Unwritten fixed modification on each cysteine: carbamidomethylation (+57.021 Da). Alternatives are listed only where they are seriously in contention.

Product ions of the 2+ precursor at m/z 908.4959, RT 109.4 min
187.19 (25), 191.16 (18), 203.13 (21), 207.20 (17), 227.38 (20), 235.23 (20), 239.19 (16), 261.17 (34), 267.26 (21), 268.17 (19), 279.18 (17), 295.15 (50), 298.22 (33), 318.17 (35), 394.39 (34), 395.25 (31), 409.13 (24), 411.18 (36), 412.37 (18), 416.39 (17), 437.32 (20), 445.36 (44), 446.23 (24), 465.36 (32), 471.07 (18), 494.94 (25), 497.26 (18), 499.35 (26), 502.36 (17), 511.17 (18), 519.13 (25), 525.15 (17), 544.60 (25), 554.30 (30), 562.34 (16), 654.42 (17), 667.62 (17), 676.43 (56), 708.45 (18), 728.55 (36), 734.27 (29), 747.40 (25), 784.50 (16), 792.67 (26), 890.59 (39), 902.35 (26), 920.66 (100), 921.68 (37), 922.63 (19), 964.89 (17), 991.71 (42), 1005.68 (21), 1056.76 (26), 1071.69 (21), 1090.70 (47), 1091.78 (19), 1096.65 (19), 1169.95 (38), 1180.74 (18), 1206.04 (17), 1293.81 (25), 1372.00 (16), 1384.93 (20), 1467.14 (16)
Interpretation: AYDPSLLDNVALVALNK (very high, 99%)
Precursor mass error: -0.3 ppm
Backbone bonds with an ion: 8 of 16
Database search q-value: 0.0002
Protein: GTPase Obg (obg, Q9RY66)
Protein positions: 270-286
Measured neutral mass: 1814.977 Da
Order not fixed by the main ion series: A1-Y2, P4-L6, D8-V10, A11-L12, A14-L15, N16-K17
Assigned peaks: y2 261.17 | y4 445.36 | y5 544.60 | y7 728.55 | y10 1056.76 | y11 1169.95 | y14 1467.14 | y14++ 734.27 | b2 235.23 | b13 1372.00 | b10-NH3 1071.69 | a2 207.20

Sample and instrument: Protein digestion was performed with trypsin. Fragmentation | HCD. Fragment m/z values are accurate only to about 0.5.